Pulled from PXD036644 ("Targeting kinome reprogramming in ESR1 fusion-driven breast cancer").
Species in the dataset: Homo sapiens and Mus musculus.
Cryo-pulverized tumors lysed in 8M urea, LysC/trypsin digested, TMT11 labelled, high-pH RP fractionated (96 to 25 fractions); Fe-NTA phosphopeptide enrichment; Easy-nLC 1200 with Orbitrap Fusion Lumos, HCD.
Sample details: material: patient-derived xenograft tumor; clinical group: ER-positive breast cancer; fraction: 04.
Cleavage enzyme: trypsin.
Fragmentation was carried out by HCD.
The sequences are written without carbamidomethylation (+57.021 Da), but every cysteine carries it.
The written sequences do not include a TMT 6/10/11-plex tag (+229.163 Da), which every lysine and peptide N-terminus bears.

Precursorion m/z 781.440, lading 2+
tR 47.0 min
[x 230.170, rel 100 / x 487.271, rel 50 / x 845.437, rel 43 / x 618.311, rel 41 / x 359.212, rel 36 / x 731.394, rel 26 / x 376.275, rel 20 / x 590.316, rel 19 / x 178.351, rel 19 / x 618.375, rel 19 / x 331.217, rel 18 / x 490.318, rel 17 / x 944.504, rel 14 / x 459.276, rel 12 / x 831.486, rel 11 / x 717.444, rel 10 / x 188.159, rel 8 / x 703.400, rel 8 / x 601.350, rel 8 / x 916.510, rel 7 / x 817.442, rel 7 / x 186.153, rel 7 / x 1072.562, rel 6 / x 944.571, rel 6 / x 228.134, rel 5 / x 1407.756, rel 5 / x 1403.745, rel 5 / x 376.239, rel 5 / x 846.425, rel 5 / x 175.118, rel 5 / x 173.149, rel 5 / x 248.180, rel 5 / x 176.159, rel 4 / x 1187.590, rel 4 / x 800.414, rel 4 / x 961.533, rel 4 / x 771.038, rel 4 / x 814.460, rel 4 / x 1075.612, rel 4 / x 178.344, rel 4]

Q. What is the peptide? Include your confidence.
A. EQMLNVQNK (99%)

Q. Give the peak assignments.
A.
int LN	228.134
cleaved tag	230.170
a1	331.217
b1	359.212
y1	376.275
a2	459.276
b2	487.271
y2	490.318
a3	590.316
y3-NH3	601.350
b3	618.311
y3	618.375
a4	703.400
y4	717.444
b4	731.394
y5-NH3	814.460
a5	817.442
y5	831.486
b5	845.437
a6	916.510
b6	944.504
y6	944.571
b7	1072.562
y7	1075.612

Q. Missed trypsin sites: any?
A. There are none.

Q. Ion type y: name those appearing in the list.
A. y1, y2, y3, y4, y5, y6 and y7.

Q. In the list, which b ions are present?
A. b1, b2, b3, b4, b5, b6 and b7.